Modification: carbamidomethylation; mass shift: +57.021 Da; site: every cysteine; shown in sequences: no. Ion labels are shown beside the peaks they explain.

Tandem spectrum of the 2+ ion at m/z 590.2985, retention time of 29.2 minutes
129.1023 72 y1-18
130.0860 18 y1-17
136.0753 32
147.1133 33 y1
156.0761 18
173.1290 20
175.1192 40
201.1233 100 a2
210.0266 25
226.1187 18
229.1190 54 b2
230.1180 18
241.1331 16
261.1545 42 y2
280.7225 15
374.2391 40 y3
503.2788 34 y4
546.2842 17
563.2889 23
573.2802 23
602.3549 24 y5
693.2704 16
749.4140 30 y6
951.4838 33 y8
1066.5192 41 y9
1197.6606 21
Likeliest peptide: IDDSFVEINK, 99%
Mods: none | Theoretical neutral mass: 1178.5819 Da | Mass error: +0.4 ppm | Bonds covered: 8 of 9 | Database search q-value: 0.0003 | Order taken from the database: D3-S4

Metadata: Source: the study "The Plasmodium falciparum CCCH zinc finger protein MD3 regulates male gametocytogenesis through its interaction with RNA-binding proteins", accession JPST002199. Recorded for this sample: organism: Plasmodium falciparum. Proteins were digested with trypsin. These are HCD spectra.